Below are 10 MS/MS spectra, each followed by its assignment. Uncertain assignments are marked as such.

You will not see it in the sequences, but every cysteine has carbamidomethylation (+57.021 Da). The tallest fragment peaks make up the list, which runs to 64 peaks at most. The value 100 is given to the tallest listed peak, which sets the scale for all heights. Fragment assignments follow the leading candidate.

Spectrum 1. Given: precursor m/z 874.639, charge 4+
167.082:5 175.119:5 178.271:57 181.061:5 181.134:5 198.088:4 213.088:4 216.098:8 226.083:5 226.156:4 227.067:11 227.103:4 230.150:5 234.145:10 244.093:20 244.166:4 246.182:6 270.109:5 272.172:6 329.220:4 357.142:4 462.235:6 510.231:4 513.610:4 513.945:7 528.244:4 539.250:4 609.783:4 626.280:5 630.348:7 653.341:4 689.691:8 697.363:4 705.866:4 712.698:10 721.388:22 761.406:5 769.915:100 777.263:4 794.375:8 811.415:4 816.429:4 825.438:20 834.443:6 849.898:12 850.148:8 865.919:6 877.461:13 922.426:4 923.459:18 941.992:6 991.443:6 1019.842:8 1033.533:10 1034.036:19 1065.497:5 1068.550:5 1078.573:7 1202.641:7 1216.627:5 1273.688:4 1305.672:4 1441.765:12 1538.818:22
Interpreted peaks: no ion series assigned
Sequences that fit: unidentified

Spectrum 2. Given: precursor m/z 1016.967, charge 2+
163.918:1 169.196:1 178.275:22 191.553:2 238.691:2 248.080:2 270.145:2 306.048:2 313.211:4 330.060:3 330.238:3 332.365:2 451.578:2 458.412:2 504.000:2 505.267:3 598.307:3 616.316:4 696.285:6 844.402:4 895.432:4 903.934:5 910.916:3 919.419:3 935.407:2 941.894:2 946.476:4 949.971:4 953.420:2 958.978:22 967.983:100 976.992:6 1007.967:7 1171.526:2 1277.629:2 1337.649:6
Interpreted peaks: no ion series assigned
Sequences that fit: unknown

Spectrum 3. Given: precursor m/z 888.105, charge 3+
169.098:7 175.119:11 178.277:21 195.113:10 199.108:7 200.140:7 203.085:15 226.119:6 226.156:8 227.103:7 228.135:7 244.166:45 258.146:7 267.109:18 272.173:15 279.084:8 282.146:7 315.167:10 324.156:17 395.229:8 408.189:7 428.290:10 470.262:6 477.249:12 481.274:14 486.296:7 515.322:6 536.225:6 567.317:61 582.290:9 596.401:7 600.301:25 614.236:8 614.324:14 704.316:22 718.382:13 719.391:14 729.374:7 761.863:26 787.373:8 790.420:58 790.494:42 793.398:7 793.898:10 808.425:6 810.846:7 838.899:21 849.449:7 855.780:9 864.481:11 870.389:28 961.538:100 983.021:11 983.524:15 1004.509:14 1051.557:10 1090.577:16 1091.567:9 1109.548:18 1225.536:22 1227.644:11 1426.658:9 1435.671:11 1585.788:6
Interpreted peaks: no ion series assigned
Sequences that fit: unidentified

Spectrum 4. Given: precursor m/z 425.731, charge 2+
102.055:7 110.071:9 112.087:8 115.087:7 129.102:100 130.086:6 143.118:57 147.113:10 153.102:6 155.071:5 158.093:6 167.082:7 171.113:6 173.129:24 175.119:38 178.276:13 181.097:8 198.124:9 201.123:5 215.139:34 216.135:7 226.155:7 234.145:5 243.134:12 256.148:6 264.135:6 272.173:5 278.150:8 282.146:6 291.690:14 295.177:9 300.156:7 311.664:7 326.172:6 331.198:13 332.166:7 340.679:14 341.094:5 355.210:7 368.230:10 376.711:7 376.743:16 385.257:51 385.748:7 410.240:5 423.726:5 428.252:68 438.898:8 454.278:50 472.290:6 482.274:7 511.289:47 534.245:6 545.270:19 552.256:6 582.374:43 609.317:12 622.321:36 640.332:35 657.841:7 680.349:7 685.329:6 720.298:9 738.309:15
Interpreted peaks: imm(R-17) at 112.087 | y1-17 at 158.093 | y1 at 175.119 | y5-98^2+ at 256.148 | b4-98 at 368.230 | precursor-98^2+ at 376.743 | y3 at 385.257 | y4-98 at 454.278 | y5-98 at 511.289 | y4-18 at 534.245 | b5-18 at 545.270 | y4 at 552.256
Sequences that fit: {"KIGS(ph)PLR": "very high"}

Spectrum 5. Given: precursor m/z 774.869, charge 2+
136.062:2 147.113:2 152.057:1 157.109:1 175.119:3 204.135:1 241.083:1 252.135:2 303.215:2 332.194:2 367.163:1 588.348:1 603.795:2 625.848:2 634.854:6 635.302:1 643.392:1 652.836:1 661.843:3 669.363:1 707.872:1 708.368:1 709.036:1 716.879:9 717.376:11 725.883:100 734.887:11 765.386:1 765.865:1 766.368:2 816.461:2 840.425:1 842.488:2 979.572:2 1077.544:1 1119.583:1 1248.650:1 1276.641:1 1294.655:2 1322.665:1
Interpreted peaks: no ion series assigned
Sequences that fit: unidentified

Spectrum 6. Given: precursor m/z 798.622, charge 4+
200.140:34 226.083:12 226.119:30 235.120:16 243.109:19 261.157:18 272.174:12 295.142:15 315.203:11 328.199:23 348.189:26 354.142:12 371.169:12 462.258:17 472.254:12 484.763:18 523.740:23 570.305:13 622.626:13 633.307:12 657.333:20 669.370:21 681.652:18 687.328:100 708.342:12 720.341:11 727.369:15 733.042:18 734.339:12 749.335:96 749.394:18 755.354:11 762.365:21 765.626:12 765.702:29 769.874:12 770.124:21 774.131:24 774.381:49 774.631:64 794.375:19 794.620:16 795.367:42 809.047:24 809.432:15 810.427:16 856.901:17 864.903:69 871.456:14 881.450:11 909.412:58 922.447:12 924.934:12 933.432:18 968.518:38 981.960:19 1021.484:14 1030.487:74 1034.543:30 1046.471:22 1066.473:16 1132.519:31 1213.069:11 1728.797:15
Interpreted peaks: b2 at 200.140 | PQ internal at 226.119 | PH internal at 235.120 | QN internal at 243.109 | y2 at 261.157 | b3 at 328.199 | y3 at 348.189 | QNQ internal at 371.169 | y9^2+ at 523.740 | b5 at 570.305 | y17^3+ at 622.626 | b6 at 669.370 | y19^3+ at 687.328 | y6 at 708.342 | y21^3+ at 762.365 | precursor-98^4+ at 774.131 | precursor-98^4+ M+1 at 774.381 | precursor-98^4+ M+2 at 774.631 | precursor-17^4+ at 794.375 | precursor-17^4+ M+1 at 794.620 | y7 at 795.367 | b8-98 at 809.432 | y16^2+ at 864.903 | b17-98^2+ at 881.450 | y8 at 909.412 | y17^2+ at 933.432 | y18^2+ at 981.960 | y19-18^2+ at 1021.484 | y19^2+ at 1030.487 | b10-98 at 1034.543 | y9 at 1046.471 | b10 at 1132.519 | y23-98^2+ at 1213.069 | y16 at 1728.797
Sequences that fit: {"AKQNQVAS(ph)PQPPHPGEITNAHNSSCISNK": "very high"}

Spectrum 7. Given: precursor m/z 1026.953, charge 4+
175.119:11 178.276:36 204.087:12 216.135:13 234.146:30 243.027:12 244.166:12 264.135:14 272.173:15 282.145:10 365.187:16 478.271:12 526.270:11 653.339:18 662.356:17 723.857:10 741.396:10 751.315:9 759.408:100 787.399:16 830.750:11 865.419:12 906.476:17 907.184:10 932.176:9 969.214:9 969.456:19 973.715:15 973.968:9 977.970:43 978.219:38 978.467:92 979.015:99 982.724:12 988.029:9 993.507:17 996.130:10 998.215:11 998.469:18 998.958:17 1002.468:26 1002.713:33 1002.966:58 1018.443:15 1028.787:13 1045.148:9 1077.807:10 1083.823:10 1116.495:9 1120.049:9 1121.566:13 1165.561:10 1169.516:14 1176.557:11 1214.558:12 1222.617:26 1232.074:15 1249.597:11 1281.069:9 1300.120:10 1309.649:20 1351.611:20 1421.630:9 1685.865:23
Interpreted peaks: no ion series assigned
Sequences that fit: no confident match

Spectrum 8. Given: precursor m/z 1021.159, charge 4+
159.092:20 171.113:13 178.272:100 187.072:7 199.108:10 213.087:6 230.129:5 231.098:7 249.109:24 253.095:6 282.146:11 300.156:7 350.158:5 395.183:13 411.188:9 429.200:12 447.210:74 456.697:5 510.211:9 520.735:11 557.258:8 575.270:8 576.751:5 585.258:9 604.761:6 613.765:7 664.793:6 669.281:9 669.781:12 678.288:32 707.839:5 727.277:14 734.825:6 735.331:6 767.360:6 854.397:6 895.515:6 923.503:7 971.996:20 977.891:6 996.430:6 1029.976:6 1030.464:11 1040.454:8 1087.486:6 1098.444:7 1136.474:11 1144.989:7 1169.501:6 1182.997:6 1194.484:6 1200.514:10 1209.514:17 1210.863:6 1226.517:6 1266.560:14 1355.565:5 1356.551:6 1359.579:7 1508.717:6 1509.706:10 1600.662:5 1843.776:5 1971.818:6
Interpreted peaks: no ion series assigned
Sequences that fit: no reliable match

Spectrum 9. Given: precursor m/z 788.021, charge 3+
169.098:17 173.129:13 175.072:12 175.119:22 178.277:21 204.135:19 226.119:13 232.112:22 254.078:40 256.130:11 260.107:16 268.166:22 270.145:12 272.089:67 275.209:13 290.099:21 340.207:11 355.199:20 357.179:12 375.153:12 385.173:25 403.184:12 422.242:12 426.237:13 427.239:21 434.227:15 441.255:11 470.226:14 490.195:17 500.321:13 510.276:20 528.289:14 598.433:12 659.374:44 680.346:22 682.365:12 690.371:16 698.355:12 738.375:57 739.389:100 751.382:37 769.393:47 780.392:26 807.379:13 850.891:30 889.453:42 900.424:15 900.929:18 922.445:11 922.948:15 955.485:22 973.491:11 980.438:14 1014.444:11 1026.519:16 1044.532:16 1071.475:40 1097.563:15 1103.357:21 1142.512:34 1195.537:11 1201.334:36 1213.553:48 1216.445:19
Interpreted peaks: a2 at 175.072 | y2 at 204.135 | b3-18 at 272.089 | b3 at 290.099 | SGET internal at 375.153 | b4-18 at 385.173 | b4 at 403.184 | y4 at 434.227 | y6 at 659.374 | y16^2+ at 807.379 | y17^2+ at 850.891 | y18^2+ at 900.424 | y18^2+ M+1 at 900.929 | y10-98 at 973.491 | y19^2+ at 980.438 | y9 at 1014.444 | y11-98 at 1044.532 | y10 at 1071.475 | y11 at 1142.512 | y12-18 at 1195.537 | y12 at 1213.553
Sequences that fit: {"DSSLCVSGETLAAGTSS(ph)PKTEGK": "moderate", "DSSLCVSGETLAAGTS(ph)SPKTEGK": "very low", "DSSLCVSGETLAAGT(ph)SSPKTEGK": "very low"}
The fragments leave the site open.

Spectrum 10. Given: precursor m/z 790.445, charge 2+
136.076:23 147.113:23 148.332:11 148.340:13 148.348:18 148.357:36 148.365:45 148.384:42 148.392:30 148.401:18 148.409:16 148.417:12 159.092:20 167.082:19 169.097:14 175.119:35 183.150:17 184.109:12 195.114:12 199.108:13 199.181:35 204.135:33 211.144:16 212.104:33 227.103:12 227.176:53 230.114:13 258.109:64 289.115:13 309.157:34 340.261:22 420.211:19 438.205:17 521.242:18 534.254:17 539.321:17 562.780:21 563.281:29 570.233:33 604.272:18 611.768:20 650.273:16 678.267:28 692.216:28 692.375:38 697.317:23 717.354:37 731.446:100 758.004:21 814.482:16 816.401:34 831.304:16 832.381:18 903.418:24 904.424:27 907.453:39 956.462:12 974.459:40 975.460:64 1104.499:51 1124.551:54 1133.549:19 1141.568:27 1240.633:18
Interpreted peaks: imm(Y) at 136.076 | y1 at 147.113 | a2 at 199.181 | b2 at 227.176 | b3 at 340.261 | y9-17^2+ at 562.780 | y9-17^2+ M+1 at 563.281 | y6 at 731.446 | y7-98 at 814.482 | y9-17 at 1124.551 | y9 at 1141.568 | y10 at 1240.633
Sequences that fit: {"ILIVTQT(ph)PPYVKK": "high"}

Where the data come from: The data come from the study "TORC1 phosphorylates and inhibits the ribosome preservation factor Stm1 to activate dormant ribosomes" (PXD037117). Species listed for the study: Saccharomyces cerevisiae and Homo sapiens. The study asks how TORC1 controls dormant ribosomes held by the preservation factor Stm1 under rapamycin or nitrogen starvation, and whether TORC1 phosphorylates Stm1 on re-feeding; the mammalian ortholog SERBP1 is also studied. Note that the instrument was Orbitrap Fusion Lumos.